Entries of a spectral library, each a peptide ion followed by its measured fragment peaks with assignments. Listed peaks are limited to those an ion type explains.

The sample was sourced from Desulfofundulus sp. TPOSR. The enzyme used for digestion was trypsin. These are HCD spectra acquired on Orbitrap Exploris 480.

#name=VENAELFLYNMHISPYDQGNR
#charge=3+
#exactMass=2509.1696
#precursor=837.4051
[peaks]
mz[102.06] = 120 (imm(E))
mz[104.05] = 166 (imm(M))
mz[110.07] = 153 (imm(H))
mz[120.08] = 258 (imm(F))
mz[136.08] = 368 (imm(Y))
mz[158.09] = 118 (y1-NH3)
mz[175.12] = 215 (y1)
mz[201.12] = 773 (a2)
mz[229.12] = 570 (b2)
mz[315.13] = 229 (int ENA)
mz[343.17] = 284 (b3)
mz[414.20] = 145 (b4)
mz[428.22] = 79 (int NAEL)
mz[444.17] = 106 (int ENAE)
mz[474.24] = 504 (y4)
mz[593.78] = 100 (y10++)
mz[594.29] = 124 (y10++ M+1)
mz[659.30] = 129 (y11++)
mz[716.32] = 80 (y12++)
mz[797.86] = 199 (y13++)
mz[849.39] = 506 (y7)
mz[854.41] = 343 (y14++)
mz[927.94] = 509 (y15++)
mz[936.42] = 999 (y8)
mz[984.47] = 313 (y16++)
mz[1049.50] = 735 (y9)
mz[1084.52] = 131 (y18++)
mz[1133.04] = 91 (y19-NH3++)
mz[1141.55] = 222 (y19++)
mz[1142.04] = 364 (y19++ M+1)
mz[1186.57] = 390 (y10)
mz[1317.61] = 159 (y11)
mz[1431.64] = 165 (y12)
mz[1594.73] = 151 (y13)
Reliability: 0.99

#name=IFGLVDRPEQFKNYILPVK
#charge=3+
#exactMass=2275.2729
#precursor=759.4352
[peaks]
mz[120.08] = 310 (imm(F))
mz[129.10] = 254 (y1-H2O)
mz[130.09] = 55 (y1-NH3)
mz[136.08] = 214 (imm(Y))
mz[147.11] = 141 (y1)
mz[233.17] = 523 (a2)
mz[261.16] = 138 (b2)
mz[318.18] = 182 (b3)
mz[343.24] = 368 (y3)
mz[456.32] = 91 (y4)
mz[721.74] = 87 (y18+++)
mz[722.07] = 163 (y18+++ M+1)
mz[816.48] = 66 (y13++)
mz[846.51] = 81 (y7)
mz[854.44] = 83 (b14++)
mz[873.98] = 64 (y14++)
mz[874.49] = 81 (y14++ M+1)
mz[880.49] = 97 (b8-H2O)
mz[911.00] = 46 (b15++)
mz[911.50] = 70 (b15++ M+1)
mz[923.51] = 195 (y15++)
mz[980.06] = 48 (y16++)
mz[980.56] = 71 (y16++ M+1)
mz[1000.07] = 61 (y17-NH3++)
mz[1008.58] = 706 (y17++)
mz[1009.07] = 999 (y17++ M+1)
mz[1082.12] = 363 (y18++)
mz[1302.68] = 54 (b11)
Reliability: 0.99

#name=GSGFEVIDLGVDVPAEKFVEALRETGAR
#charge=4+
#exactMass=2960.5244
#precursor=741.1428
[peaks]
mz[117.07] = 27 (a2)
mz[120.08] = 237 (imm(F))
mz[145.06] = 28 (b2)
mz[171.11] = 26 (int LG)
mz[175.12] = 32 (y1)
mz[177.10] = 87 (int GF-CO)
mz[184.07] = 83 (b3-H2O)
mz[185.17] = 70 (int VI-CO)
mz[201.12] = 128 (int EV-CO)
mz[205.10] = 58 (int GF)
mz[213.16] = 33 (int VI)
mz[229.12] = 172 (int EV)
mz[272.13] = 53 (int GVD)
mz[277.12] = 52 (int FE)
mz[286.14] = 87 (int DLG)
mz[321.16] = 139 (a4)
mz[328.19] = 93 (int VID)
mz[334.14] = 71 (int GFE)
mz[349.15] = 47 (b4)
mz[385.21] = 116 (int DLGV)
mz[399.23] = 41 (int IDLG)
mz[450.20] = 32 (a5)
mz[460.18] = 51 (b5-H2O)
mz[478.20] = 61 (b5)
mz[549.27] = 59 (a6)
mz[558.64] = 209 (y15+++)
mz[577.27] = 88 (b6)
mz[591.66] = 104 (y16+++)
mz[663.03] = 43 (y18+++)
mz[682.04] = 175 (y19+++)
mz[688.89] = 30 (y12++)
mz[690.35] = 40 (b7)
mz[719.73] = 180 (y20+++)
mz[736.88] = 30 (parent-NH3++++)
mz[737.13] = 47 (parent-NH3++++ M+1)
mz[753.41] = 47 (y13++)
mz[758.07] = 101 (y21+++)
mz[758.41] = 187 (y21+++ M+1)
mz[788.93] = 44 (y14++)
mz[789.43] = 47 (y14++ M+1)
mz[795.77] = 129 (y22+++)
mz[828.95] = 50 (y15-NH3++)
mz[837.46] = 999 (y15++)
mz[886.99] = 210 (y16++)
mz[944.50] = 604 (y17++)
mz[994.04] = 132 (y18++)
mz[1014.05] = 32 (y19-NH3++)
mz[1022.55] = 536 (y19++)
mz[1079.10] = 81 (y20++)
mz[1079.59] = 149 (y20++ M+1)
mz[1136.61] = 198 (y21++)
Reliability: 0.99